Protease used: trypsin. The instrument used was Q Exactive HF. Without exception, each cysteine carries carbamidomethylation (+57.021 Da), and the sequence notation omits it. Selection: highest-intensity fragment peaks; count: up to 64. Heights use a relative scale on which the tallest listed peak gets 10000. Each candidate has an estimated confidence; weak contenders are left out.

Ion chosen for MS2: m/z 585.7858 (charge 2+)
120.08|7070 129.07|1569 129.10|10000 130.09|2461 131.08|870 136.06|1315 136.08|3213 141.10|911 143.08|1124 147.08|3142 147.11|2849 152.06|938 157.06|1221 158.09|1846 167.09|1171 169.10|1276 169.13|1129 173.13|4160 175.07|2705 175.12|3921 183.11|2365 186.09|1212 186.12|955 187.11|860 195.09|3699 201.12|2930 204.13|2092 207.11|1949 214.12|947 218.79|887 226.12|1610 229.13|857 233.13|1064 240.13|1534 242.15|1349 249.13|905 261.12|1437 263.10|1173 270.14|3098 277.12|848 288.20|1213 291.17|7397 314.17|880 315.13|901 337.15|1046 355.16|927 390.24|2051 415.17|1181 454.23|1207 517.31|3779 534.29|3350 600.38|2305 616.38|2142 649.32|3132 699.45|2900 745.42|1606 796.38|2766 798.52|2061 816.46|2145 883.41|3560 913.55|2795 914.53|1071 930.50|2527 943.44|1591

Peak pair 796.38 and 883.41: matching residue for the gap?
Between the peaks lies a gap of 87.03, matching serine (S), for which the residue mass is 87.03.

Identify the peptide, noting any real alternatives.
SSLSFDGSVSGK (prob. 0.99)

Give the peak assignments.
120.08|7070[Imm-F] 129.07|1569[?] 129.10|10000[y1-H2O+] 130.09|2461[y1-NH3+] 131.08|870[?] 136.06|1315[?] 136.08|3213[?] 141.10|911[?] 143.08|1124[?] 147.08|3142[a2+] 147.11|2849[y1+] 152.06|938[?] 157.06|1221[b2-H2O+] 158.09|1846[?] 167.09|1171[?] 169.10|1276[?] 169.13|1129[?] 173.13|4160[?] 175.07|2705[b2+] 175.12|3921[?] 183.11|2365[?] 186.09|1212[?] 186.12|955[y2-H2O+] 187.11|860[y2-NH3+] 195.09|3699[?] 201.12|2930[?] 204.13|2092[y2+] 207.11|1949[?] 214.12|947[?] 218.79|887[?] 226.12|1610[?] 229.13|857[?] 233.13|1064[?] 240.13|1534[?] 242.15|1349[?] 249.13|905[?] 261.12|1437[?] 263.10|1173[?] 270.14|3098[b3-H2O+] 277.12|848[?] 288.20|1213[?] 291.17|7397[y3+] 314.17|880[?] 315.13|901[?] 337.15|1046[?] 355.16|927[?] 390.24|2051[y4+] 415.17|1181[?] 454.23|1207[?] 517.31|3779[?] 534.29|3350[y6+] 600.38|2305[?] 616.38|2142[?] 649.32|3132[y7+] 699.45|2900[?] 745.42|1606[?] 796.38|2766[y8+] 798.52|2061[?] 816.46|2145[?] 883.41|3560[y9+] 913.55|2795[?] 914.53|1071[?] 930.50|2527[?] 943.44|1591[?]

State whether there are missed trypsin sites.
The peptide contains none.

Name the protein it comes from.
Exported protein (PMI1297, B4EVY8, Proteus mirabilis), residues 149 to 160.

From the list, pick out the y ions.
y1, y2, y3, y4, y6, y7, y8 and y9.

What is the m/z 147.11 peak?
m/z 147.11 is y1+: the last residue (K), charge 1+.